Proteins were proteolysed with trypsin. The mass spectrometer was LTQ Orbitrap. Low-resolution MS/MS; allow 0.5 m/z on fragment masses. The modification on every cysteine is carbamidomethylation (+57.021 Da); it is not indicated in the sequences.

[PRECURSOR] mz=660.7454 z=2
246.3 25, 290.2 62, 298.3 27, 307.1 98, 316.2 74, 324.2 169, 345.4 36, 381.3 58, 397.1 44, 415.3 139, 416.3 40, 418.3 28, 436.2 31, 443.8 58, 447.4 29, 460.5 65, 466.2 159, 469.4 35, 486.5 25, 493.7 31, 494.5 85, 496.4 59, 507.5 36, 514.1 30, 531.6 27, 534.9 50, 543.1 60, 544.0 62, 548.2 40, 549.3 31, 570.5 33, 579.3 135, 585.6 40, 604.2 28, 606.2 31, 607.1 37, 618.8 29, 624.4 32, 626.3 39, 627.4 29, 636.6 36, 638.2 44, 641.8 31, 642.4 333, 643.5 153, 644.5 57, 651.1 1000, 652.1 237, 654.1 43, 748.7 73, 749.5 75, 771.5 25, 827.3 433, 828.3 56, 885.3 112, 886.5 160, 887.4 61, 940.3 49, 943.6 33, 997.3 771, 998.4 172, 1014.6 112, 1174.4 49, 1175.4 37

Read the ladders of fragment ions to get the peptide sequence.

The precursor ion (m/z 660.7454, charge 2+) has a neutral mass of 1319.476 Da.

y series, C-terminal end first, starting from the mass of water plus a proton (19.018):
y2 307.1: +288.1 = possibly C(+57.02) + K/Q
y3 436.2: +129.1 = E
y? 827.3: +391.1 = a stretch that the mass alone does not identify
y? 940.3: +113.0 = L/I
y? 997.3: +57.0 = G
Taking the last y ion from MH+ leaves 323.2 = possibly C(+57.02) + Y, or H + W

b ladder, starting at 1.007 for a proton, read from the N-terminus:
b2 324.2: +323.2 = possibly C(+57.02) + Y, or H + W
b3 381.3: +57.1 = G
b4 494.5: +113.2 = L/I
b5 654.1: +159.6 = C(+57.02)
b7 885.3: +231.2 = possibly A + C(+57.02)
b8 1014.6: +129.3 = E
b9 1174.4: +159.8 = C(+57.02)
From the end of the b ladder to the whole peptide (MH+, less water): 128.1 = K/Q

From these steps alone: (323.2 Da)GLC(231.2 Da)EC(K/Q). L is written for L/I.

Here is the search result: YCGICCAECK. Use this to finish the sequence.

- YC(+57.02): calculated 323.094, observed 323.2
- C(+57.02)A: calculated 231.068, observed 231.2
Calculated mass 1319.477 Da; observed 1319.476 Da.

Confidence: very high, 99%
Ions assigned:
290.2 y2-NH3
307.1 y2
324.2 b2
381.3 b3
436.2 y3
466.2 a4
494.5 b4
579.3 y9²⁺
654.1 b5
827.3 y6
828.3 y6 isotope
885.3 b7
940.3 y7
997.3 y8
998.4 y8 isotope
1014.6 b8
1174.4 b9
1175.4 b9 isotope